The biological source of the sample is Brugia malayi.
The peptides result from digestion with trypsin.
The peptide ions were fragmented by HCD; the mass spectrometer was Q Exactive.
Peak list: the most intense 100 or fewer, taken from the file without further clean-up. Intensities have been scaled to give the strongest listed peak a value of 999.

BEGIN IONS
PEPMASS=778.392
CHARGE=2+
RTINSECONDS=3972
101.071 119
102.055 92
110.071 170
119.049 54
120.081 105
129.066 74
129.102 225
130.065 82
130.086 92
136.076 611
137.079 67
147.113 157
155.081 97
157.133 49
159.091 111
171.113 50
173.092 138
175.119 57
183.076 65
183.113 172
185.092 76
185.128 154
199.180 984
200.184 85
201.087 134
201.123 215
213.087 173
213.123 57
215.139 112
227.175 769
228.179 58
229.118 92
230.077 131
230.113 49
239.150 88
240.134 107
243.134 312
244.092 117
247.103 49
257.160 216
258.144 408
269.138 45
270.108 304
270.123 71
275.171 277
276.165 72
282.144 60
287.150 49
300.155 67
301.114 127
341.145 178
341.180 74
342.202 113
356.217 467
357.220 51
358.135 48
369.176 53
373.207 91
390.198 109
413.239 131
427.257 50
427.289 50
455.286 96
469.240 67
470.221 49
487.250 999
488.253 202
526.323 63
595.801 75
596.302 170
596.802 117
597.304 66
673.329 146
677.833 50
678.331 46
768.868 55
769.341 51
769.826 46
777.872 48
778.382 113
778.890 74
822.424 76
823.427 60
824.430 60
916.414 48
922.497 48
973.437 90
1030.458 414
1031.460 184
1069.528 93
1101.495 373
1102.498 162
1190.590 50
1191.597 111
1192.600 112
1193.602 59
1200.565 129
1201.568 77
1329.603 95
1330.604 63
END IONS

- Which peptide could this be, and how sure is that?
  ILEVAGGDQWPDQK - 99%

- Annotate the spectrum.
  Imm-Q (101.071), Imm-E (102.055), AG internal (129.066), y1-H2O+ (129.102), y1-NH3+ (130.086), y1+ (147.113), Imm-W (159.091), VA internal (171.113), PD-CO internal (185.092), a2+ (199.180), a2+ iso1 (200.184), EV-CO internal (201.123), PD internal (213.087), LE-CO internal (215.139), b2+ (227.175), b2+ iso1 (228.179), EV internal (229.118), GGD internal (230.077), LE internal (243.134), DQ internal (244.092), y2-H2O+ (257.160), y2-NH3+ (258.144), y2+ (275.171), EVA-H2O internal (282.144), EVA internal (300.155), GDQ internal (301.114), PDQ internal (341.145), LEV internal (342.202), b3+ (356.217), b3+ iso1 (357.220), GGDQ internal (358.135), y3+ (390.198), LEVA internal (413.239), a4+ (427.289), b4+ (455.286), y4-H2O+ (469.240), y4-NH3+ (470.221), y4+ (487.250), y4+ iso1 (488.253), b5+ (526.323), y5+ (673.329), y7+ (916.414), y8+ (973.437), y9+ (1030.458), y9+ iso1 (1031.460), b10+ (1069.528), y10+ (1101.495), y10+ iso1 (1102.498), y11+ (1200.565), y11+ iso1 (1201.568), y12+ (1329.603), y12+ iso1 (1330.604)

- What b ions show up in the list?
  b2, b3, b4, b5 and b10.

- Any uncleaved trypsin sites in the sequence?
  None were missed.

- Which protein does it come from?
  Receptor expression-enhancing protein (Bm4457, A0A0K0JER4), residues 6 to 19.

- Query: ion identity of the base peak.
  The m/z 487.250 peak is y4+, meaning the last 4 residues (PDQK), charge 1+.